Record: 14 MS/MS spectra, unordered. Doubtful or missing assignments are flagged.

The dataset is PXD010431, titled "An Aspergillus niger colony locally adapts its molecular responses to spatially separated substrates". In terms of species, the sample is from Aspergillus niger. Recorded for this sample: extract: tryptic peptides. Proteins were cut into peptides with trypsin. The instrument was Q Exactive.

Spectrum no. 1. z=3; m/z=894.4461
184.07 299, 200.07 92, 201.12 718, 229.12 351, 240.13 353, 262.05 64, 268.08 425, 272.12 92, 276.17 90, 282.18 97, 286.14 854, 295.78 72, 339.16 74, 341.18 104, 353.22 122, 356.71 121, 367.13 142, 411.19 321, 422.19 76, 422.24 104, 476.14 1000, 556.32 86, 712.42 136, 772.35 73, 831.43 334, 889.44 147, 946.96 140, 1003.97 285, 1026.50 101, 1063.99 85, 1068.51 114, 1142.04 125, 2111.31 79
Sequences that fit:
* DIGLFKDDDGTAYLLSEDRPNGLR at M+1 - 0.90
Modified residues: none
Formula: C116H182N32O41
Calculated mass: 2679.3140 Da
Explained intensity: 42%
Backbone bonds with an ion: 6 of 23
Stretches of unproven order: D1-I2, L4-K6, G10-D18, P20-R24
Annotation: a2 (201.12) | b2 (229.12) | int. FK (276.17) | b3 (286.14) | y6 2+ (356.71) | y5 (556.32) | y6 (712.42) | y15 2+ (831.43) | y18 2+ (1003.97) | y9-NH3 (1026.50)

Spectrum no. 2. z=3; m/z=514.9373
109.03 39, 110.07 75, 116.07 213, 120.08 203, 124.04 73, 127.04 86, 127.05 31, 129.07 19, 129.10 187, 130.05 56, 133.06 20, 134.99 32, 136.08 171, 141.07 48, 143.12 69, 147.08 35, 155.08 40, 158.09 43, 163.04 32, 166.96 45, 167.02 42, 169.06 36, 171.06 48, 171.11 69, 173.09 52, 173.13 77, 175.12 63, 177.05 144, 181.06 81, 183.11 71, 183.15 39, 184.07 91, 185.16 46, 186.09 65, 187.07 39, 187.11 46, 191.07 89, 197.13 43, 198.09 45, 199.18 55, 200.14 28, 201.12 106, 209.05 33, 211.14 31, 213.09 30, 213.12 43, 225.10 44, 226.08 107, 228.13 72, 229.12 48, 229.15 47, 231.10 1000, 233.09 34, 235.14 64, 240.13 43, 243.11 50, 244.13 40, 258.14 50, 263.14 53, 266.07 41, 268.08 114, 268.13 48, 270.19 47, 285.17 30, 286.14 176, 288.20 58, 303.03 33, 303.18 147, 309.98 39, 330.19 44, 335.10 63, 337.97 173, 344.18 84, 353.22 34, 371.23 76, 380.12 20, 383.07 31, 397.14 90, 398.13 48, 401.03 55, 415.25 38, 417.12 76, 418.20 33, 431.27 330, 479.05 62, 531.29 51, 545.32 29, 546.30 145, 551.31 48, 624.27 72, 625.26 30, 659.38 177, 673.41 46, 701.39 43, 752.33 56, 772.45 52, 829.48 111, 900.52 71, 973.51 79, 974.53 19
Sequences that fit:
* QNGDLNAGLLDQRK at M+1 - 0.98
Modified residues: none
Formula: C63H108N22O23
Calculated mass: 1540.7958 Da
Explained intensity: 21%
Backbone bonds with an ion: 7 of 13
Stretches of unproven order: Q1-N2, G3-N6, Q12-K14
Annotation: y1-H2O (129.10) | b2-H2O (225.10) | b2-NH3 (226.08) | b2 (243.11) | y5 2+ (330.19) | b4-H2O (397.14) | b4-NH3 (398.13) | y7 2+ (415.25) | y3 (431.27) | y4 (546.30) | b6-H2O (624.27) | b6-NH3 (625.26) | y5 (659.38) | b8-H2O (752.33) | y6 (772.45) | y7 (829.48) | y8 (900.52)

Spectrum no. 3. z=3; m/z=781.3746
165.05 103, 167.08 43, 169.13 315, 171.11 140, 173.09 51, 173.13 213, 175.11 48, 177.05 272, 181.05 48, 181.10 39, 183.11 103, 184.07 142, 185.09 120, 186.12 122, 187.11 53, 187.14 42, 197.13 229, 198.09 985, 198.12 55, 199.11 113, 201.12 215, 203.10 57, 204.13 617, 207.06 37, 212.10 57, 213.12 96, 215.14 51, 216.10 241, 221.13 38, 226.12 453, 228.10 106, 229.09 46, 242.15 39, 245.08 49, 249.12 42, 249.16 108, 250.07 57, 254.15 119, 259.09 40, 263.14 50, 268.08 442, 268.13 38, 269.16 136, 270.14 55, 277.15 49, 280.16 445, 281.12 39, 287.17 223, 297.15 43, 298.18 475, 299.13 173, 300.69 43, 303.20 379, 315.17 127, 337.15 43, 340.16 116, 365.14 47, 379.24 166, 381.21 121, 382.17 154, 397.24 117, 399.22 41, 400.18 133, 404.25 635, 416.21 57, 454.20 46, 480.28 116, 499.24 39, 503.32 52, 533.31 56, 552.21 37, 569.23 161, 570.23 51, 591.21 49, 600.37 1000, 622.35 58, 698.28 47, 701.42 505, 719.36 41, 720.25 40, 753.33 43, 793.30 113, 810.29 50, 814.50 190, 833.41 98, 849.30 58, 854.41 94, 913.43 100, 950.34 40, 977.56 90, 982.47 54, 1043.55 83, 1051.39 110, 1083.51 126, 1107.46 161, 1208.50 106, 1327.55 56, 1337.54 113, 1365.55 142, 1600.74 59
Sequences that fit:
* GSAVTTPQNNDEEYLTPVTVGK plus a sodium ion in place of a proton (+21.982 Da), site not determined - 0.90
Annotation: y2-H2O (186.12) | y2-NH3 (187.11) | b3-H2O (198.09) | y2 (204.13) | b3 (216.10) | int. TPV-H2O (280.16) | a4 (287.17) | b4-H2O (297.15) | int. TPV (298.18) | y6 2+ (300.69) | y3 (303.20) | b4 (315.17) | int. PQN (340.16) | int. PVTV (397.24) | int. VTTP (399.22) | y4 (404.25) | b5 (416.21) | y9-H2O 2+ (480.28) | y5 (503.32) | int. PQNND(na) (591.21) | y6 (600.37) | y7 (701.42) | int. PQNND(na)E (720.25) | y8 (814.50) | y16 2+ (913.43) | y9 (977.56) | b11 (1107.46) | b13 (1365.55) | y14 (1600.74)

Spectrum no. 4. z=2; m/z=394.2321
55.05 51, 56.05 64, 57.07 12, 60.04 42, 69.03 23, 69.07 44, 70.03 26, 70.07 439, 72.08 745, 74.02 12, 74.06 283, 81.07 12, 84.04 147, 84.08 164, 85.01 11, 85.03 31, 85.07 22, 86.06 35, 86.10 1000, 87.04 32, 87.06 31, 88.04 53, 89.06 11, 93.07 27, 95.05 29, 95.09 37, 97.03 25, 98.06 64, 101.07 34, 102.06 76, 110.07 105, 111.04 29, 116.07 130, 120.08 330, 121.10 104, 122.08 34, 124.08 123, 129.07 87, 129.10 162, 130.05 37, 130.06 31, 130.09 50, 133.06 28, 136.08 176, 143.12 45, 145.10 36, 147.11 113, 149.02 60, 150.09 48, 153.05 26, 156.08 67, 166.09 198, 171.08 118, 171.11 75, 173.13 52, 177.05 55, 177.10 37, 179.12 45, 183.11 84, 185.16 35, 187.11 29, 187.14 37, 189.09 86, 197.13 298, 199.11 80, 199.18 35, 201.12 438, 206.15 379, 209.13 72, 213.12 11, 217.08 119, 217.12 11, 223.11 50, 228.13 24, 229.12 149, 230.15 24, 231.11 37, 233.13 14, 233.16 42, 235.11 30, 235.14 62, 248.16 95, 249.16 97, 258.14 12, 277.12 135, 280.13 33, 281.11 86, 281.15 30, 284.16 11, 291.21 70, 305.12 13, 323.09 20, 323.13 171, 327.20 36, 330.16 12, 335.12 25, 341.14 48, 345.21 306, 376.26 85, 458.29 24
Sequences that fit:
* TDLIPTK - 0.55
Annotation: immonium P (70.07) | a1 (74.06) | immonium K-NH3 (84.08) | immonium L/I (86.10) | immonium D (88.04) | y1-H2O (129.10) | y1-NH3 (130.09) | y1 (147.11) | a2 (189.09) | b2 (217.08) | y2-H2O (230.15) | y2 (248.16) | y3-H2O (327.20) | b3 (330.16) | y3 (345.21) | y4 (458.29)

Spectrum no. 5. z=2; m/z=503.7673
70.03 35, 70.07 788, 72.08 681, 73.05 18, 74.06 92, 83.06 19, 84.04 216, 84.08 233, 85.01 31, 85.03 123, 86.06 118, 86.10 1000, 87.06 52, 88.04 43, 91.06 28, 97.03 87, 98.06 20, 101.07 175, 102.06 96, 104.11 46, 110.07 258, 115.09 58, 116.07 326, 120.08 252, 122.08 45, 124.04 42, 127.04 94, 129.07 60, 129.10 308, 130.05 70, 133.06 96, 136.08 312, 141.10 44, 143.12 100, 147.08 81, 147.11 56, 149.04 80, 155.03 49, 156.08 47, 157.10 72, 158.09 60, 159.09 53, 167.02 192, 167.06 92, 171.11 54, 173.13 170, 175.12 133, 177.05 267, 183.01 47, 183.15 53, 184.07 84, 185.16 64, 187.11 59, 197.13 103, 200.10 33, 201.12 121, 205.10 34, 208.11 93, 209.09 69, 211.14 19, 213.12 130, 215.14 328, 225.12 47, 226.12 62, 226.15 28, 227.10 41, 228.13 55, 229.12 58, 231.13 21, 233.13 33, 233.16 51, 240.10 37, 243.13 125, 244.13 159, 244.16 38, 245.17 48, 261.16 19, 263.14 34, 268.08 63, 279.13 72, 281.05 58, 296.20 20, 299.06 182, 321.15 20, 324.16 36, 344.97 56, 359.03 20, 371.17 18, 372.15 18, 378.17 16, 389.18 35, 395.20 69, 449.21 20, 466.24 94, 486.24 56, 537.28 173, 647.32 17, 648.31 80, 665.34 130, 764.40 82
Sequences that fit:
* ELVQAAGYR - 0.95
Modified residues: none
Formula: C44H71N13O14
Calculated mass: 1005.5243 Da
Precursor mass error: -4.3 ppm
Explained intensity: 36%
Backbone bonds with an ion: 6 of 8
Stretches of unproven order: E1-L2, G7-Y8
Annotation: immonium V (72.08) | immonium E-H2O (84.04) | immonium L/I (86.10) | immonium Q (101.07) | a1 (102.06) | immonium Y (136.08) | y1-NH3 (158.09) | y1 (175.12) | int. AAG (200.10) | a2 (215.14) | b2-H2O (225.12) | b2 (243.13) | y2-NH3 (321.15) | y3-NH3 (378.17) | y3 (395.20) | y4-NH3 (449.21) | y4 (466.24) | y5 (537.28) | y6-NH3 (648.31) | y6 (665.34) | y7 (764.40)

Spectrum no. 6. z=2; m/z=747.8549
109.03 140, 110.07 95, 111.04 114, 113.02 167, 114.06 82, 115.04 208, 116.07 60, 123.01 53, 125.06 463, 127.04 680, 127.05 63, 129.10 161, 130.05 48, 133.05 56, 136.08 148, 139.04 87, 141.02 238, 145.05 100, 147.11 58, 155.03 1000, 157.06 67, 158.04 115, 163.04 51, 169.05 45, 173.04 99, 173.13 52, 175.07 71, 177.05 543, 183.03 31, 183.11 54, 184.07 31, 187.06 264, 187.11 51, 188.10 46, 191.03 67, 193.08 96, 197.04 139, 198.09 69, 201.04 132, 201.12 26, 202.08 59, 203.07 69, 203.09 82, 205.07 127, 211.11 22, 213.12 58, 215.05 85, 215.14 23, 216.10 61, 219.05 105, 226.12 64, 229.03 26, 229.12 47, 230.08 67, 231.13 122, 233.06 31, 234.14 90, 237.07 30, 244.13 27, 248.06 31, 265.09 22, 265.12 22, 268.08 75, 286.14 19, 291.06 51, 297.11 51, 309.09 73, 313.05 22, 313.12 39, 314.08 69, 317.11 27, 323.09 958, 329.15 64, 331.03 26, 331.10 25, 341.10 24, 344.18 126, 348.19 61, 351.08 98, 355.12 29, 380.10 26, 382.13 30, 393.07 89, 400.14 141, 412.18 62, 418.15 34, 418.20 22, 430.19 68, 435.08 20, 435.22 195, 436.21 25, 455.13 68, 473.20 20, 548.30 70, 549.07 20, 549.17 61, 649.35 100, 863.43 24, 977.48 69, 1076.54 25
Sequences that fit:
* SDNTVNDVTISNSK at M+1 - 0.90
Modified residues: none
Formula: C59H100N18O27
Calculated mass: 1492.7005 Da
Explained intensity: 11%
Backbone bonds with an ion: 9 of 13
Stretches of unproven order: S1-D2, T4-V5, N6-V8
Annotation: y1-H2O (129.10) | y1 (147.11) | a2 (175.07) | b2 (203.07) | y2 (234.14) | b3 (317.11) | y3 (348.19) | b4-H2O (400.14) | y4 (435.22) | y5 (548.30) | y6 (649.35) | y9 (977.48)

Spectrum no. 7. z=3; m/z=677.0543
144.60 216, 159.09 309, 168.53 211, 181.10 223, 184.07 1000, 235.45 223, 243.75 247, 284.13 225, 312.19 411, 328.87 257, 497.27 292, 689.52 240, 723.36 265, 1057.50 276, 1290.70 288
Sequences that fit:
* IPTLLISPWVGKGYVEQK at M+1 - 0.60
Annotation: immonium W (159.09) | b3 (312.19) | y6 (723.36) | y11 (1290.70)

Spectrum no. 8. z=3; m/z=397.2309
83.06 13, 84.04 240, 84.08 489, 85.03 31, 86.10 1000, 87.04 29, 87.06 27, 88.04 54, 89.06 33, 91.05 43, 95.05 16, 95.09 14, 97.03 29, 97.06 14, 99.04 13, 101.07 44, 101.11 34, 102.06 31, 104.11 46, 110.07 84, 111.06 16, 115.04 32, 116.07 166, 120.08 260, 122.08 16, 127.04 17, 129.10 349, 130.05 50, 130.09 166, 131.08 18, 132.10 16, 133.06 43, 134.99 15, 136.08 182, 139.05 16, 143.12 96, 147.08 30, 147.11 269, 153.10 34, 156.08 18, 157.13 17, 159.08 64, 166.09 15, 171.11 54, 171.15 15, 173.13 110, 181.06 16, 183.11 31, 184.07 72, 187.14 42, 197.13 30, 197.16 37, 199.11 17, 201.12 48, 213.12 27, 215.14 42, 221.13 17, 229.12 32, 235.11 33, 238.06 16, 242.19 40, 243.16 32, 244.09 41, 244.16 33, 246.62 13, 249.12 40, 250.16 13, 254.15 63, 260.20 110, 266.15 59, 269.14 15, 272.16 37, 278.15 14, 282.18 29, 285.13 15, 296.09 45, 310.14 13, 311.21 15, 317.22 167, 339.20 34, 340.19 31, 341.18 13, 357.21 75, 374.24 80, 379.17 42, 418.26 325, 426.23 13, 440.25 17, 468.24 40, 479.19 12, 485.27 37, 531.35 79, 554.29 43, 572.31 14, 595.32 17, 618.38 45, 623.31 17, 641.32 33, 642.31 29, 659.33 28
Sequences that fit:
* KLDQSSITGLK - 0.99
Modified residues: none
Formula: C51H92N14O18
Calculated mass: 1188.6714 Da
Precursor mass error: -0.4 ppm
Explained intensity: 59%
Backbone bonds with an ion: 9 of 10
Stretches of unproven order: K1-L2
Annotation: immonium Q-NH3 (84.04) | immonium K-NH3 (84.08) | immonium L/I (86.10) | immonium D (88.04) | immonium Q (101.07) | a1 (101.11) | y1-H2O (129.10) | y1-NH3 (130.09) | y1 (147.11) | y4-NH3 2+ (201.12) | b2 (242.19) | int. ITG-H2O (254.15) | y2 (260.20) | int. ITG (272.16) | y3 (317.22) | b3-H2O (339.20) | b3-NH3 (340.19) | b3 (357.21) | y4 (418.26) | b4-NH3 (468.24) | b4 (485.27) | y5 (531.35) | b5-H2O (554.29) | b5 (572.31) | y6 (618.38) | b6-H2O (641.32) | b6-NH3 (642.31) | b6 (659.33)

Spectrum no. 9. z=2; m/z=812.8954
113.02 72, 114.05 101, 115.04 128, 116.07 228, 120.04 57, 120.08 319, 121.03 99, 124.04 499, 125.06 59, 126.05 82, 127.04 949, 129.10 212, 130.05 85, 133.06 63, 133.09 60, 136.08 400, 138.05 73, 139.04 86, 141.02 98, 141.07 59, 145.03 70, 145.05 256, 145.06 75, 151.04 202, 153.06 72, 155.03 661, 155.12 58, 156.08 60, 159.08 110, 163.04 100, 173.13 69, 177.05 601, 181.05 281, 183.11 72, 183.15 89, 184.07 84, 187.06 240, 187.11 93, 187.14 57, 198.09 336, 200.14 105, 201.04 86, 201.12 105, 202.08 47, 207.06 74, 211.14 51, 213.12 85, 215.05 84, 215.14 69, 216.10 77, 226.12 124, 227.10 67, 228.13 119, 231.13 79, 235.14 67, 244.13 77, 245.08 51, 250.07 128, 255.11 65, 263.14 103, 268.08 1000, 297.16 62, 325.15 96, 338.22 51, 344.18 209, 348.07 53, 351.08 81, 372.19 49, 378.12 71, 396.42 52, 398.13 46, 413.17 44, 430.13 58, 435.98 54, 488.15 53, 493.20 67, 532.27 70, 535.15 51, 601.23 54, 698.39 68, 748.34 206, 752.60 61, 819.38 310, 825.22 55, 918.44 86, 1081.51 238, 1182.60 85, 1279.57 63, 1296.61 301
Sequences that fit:
* GSAIGGTYVASERLED - 0.99
Modified residues: none
Formula: C68H109N19O27
Calculated mass: 1623.7740 Da
Precursor mass error: +1.4 ppm
Explained intensity: 17%
Backbone bonds with an ion: 8 of 15
Stretches of unproven order: G1-S2, G5-T7, S11-E12, R13-D16
Annotation: immonium Y (136.08) | b2 (145.06) | b3-H2O (198.09) | b3 (216.10) | y2-H2O (245.08) | y4 (532.27) | y6 (748.34) | y7 (819.38) | y8 (918.44) | y9 (1081.51) | y12-NH3 (1279.57) | y12 (1296.61)

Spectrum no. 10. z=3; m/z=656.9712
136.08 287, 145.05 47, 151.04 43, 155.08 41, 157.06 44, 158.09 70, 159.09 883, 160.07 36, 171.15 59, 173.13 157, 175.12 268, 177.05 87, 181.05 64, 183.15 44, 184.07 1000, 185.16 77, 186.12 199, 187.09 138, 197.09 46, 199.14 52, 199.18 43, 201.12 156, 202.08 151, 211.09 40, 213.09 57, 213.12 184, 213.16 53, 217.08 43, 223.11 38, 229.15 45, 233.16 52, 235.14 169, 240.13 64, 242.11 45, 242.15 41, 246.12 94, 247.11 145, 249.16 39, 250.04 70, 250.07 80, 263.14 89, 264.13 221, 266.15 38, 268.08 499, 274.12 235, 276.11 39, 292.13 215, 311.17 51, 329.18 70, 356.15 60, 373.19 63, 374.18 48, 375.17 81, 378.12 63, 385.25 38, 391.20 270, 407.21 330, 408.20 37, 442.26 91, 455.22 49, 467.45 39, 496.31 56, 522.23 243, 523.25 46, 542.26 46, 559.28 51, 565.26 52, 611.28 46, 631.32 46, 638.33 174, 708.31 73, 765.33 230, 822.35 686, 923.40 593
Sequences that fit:
* GKNSATVNSWTGGWDMTR at M+1 - 0.85
* GKNSATVN(deam)SWTGGWDMTR - 0.10
Modified residues: none
Formula: C83H126N26O28S
Calculated mass: 1966.8956 Da
Explained intensity: 36%
Backbone bonds with an ion: 9 of 17
Stretches of unproven order: G1-K2, N3-T6, V7-W10, M16-T17
Annotation for the first candidate: y1-NH3 (158.09) | immonium W (159.09) | y1 (175.12) | b2 (186.12) | y3 (407.21) | y4 (522.23) | b6-NH3 (542.26) | b6 (559.28) | y5 (708.31) | y6 (765.33) | y7 (822.35) | y8 (923.40)

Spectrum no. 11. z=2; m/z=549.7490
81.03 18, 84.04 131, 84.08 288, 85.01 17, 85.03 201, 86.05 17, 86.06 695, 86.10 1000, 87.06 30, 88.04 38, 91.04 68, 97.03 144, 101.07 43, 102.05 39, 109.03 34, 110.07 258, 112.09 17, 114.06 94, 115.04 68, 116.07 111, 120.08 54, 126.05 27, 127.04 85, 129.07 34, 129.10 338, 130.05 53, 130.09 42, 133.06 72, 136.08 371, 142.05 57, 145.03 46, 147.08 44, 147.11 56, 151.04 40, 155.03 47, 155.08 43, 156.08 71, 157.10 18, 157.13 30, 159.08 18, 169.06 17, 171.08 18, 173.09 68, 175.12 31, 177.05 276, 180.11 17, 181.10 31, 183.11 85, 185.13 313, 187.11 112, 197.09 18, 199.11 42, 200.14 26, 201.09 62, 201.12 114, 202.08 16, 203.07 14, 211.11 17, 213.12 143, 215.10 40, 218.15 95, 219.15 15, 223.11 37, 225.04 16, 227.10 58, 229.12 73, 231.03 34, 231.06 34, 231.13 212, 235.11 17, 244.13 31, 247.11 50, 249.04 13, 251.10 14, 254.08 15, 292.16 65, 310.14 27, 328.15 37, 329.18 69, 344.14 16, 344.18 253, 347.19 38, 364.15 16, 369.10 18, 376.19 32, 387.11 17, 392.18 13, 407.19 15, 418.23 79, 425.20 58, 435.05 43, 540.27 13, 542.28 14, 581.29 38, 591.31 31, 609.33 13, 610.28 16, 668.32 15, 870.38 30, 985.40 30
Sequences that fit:
* IDDSSYAEAK - 0.99
Modified residues: none
Formula: C46H71N11O20
Calculated mass: 1097.4877 Da
Precursor mass error: -3.9 ppm
Explained intensity: 37%
Backbone bonds with an ion: 9 of 9
Stretches of unproven order: none
Annotation: immonium E-H2O (84.04) | immonium K-NH3 (84.08) | immonium L/I (86.10) | immonium D (88.04) | immonium E (102.05) | y1-H2O (129.10) | y1-NH3 (130.09) | immonium Y (136.08) | y1 (147.11) | y2-H2O (200.14) | a2 (201.12) | b2-H2O (211.11) | y2 (218.15) | b2 (229.12) | y3-H2O (329.18) | b3 (344.14) | y3 (347.19) | int. YAE (364.15) | y4 (418.23) | y5 (581.29) | y6 (668.32) | y8 (870.38) | y9 (985.40)

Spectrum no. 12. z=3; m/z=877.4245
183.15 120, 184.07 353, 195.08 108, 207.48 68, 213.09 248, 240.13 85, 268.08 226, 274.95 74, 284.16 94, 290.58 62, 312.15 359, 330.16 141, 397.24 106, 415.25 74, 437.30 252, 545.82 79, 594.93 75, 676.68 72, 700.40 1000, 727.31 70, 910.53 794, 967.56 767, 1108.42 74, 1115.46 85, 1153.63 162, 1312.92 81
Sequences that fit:
* ETVIFANGDGSDPSSWGPLPSVIER - 0.60
Annotation: b2-H2O (213.09) | int. PSV (284.16) | b3-H2O (312.15) | b3 (330.16) | int. LPSV (397.24) | y6 (700.40) | y8 (910.53) | y9 (967.56) | y10 (1153.63)

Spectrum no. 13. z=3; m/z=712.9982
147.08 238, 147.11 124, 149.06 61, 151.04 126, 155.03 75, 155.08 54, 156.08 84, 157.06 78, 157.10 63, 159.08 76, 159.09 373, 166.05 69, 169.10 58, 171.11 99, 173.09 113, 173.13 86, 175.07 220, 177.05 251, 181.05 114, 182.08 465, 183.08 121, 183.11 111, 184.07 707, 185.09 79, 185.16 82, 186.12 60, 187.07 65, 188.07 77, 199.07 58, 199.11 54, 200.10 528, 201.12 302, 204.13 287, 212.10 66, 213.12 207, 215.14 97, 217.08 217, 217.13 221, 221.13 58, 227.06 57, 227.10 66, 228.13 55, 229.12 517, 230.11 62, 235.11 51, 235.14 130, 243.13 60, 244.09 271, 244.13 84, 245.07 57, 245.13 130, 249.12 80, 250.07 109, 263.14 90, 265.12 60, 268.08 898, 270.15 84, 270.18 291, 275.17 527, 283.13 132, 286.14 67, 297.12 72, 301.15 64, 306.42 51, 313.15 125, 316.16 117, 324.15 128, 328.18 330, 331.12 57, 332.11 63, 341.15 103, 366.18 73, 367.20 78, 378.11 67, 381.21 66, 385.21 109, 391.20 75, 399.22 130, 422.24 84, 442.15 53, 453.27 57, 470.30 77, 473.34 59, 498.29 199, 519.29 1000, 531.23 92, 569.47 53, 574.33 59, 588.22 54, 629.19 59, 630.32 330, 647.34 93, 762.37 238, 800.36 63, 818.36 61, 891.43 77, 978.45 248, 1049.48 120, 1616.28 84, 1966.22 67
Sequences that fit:
* SSLGGEWTAQAASEDQPFAGK - 0.99
Modified residues: none
Formula: C92H137N25O34
Calculated mass: 2135.9760 Da
Precursor mass error: -1.5 ppm
Explained intensity: 34%
Backbone bonds with an ion: 13 of 20
Stretches of unproven order: L3-E6, W7-T8, A9-A11
Annotation: a2 (147.08) | y1 (147.11) | b2-H2O (157.06) | immonium W (159.09) | b2 (175.07) | y2-H2O (186.12) | y2 (204.13) | int. AAS-H2O (212.10) | int. LGG (228.13) | int. AAS (230.11) | int. GGE (244.09) | b3-H2O (270.15) | y3 (275.17) | int. PFA (316.16) | int. SED (332.11) | int. DQP (341.15) | y4 (422.24) | y5 (519.29) | b6 (531.23) | y6-NH3 (630.32) | y6 (647.34) | y7 (762.37) | b8-H2O (800.36) | b8 (818.36) | y8 (891.43) | y9 (978.45) | y10 (1049.48)

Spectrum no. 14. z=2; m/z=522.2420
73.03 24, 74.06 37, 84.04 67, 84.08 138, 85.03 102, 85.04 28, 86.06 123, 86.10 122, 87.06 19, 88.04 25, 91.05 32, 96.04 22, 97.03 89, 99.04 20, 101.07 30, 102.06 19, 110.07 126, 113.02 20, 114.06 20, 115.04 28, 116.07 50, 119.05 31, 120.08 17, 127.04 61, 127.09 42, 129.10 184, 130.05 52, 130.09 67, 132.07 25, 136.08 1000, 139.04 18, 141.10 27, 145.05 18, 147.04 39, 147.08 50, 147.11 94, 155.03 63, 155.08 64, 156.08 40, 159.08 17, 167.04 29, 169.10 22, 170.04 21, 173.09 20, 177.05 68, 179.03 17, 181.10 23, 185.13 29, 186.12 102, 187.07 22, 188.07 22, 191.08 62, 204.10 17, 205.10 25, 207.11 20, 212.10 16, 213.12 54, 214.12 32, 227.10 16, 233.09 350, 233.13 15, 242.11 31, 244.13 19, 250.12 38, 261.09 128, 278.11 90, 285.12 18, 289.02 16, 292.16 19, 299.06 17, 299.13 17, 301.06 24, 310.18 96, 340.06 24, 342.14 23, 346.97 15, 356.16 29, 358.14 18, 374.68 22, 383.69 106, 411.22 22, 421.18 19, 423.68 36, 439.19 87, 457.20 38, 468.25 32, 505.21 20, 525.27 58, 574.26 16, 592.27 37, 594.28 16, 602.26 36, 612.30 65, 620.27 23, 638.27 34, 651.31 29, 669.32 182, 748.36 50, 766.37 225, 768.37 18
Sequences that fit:
* YNPGSGGTYK - 0.99
Modified residues: none
Formula: C46H66N12O16
Calculated mass: 1042.4720 Da
Precursor mass error: -2.4 ppm
Explained intensity: 51%
Backbone bonds with an ion: 8 of 9
Stretches of unproven order: Y1-N2
Annotation: immonium T (74.06) | immonium K-NH3 (84.08) | immonium N (87.06) | int. PG-CO (127.09) | y1-H2O (129.10) | y1-NH3 (130.09) | immonium Y (136.08) | y1 (147.11) | int. PG (155.08) | int. GT (159.08) | int. NP (212.10) | int. PGS (242.11) | a2 (250.12) | b2-NH3 (261.09) | b2 (278.11) | y2-H2O (292.16) | int. PGSG (299.13) | y2 (310.18) | int. NPGS (356.16) | b3-NH3 (358.14) | y8-H2O 2+ (374.68) | y8 2+ (383.69) | y3 (411.22) | int. PGSGGT (457.20) | y4 (468.25) | y5 (525.27) | y6-H2O (594.28) | y6 (612.30) | y7-H2O (651.31) | y7 (669.32) | y8-H2O (748.36) | y8 (766.37)